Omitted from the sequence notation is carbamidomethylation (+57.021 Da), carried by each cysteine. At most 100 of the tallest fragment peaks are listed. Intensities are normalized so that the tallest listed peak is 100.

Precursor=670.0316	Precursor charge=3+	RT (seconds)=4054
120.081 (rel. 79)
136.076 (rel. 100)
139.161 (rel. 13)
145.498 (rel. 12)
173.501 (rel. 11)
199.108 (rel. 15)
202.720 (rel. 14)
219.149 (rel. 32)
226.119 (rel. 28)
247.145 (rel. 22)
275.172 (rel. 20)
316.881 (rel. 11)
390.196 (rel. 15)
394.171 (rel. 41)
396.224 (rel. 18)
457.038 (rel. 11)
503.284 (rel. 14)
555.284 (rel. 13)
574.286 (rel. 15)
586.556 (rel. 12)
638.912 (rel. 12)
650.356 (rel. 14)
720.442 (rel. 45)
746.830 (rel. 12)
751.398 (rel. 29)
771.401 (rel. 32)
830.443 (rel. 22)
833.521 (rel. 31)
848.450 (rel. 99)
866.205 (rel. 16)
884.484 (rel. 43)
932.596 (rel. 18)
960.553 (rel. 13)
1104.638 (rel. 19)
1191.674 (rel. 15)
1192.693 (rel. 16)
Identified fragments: 136.076 = immonium Y | 848.450 = y8 | 120.081 = immonium F | 884.484 = b8 | 771.401 = b7 | 219.149 = a2 | 751.398 = y7 | 226.119 = PQ internal | 830.443 = y8-H2O | 247.145 = b2 | 275.172 = y3 | 396.224 = PQGL internal | 199.108 = PT internal | 574.286 = PTFLN[+0.9840] internal | 390.196 = y4 | 650.356 = y6 | 503.284 = y5
Best candidate: FVIEPQGLYLPTFLN[+0.9840]AGK (prob. 99%)
Matched intensity: 64%
Cleavages seen: 9 of 17
Precursor neutral mass: 2007.073 Da

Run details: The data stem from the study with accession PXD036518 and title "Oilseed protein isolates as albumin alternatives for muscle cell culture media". The sample: organism: Brassica napus; material: rapeseed protein isolate; extract: alkaline extraction, acid precipitation, soluble at pH 7.2, ultrafiltration 3 kDa. Proteolysis was carried out with trypsin. The peptide ions were fragmented by HCD; the mass spectrometer was Orbitrap Exploris 480.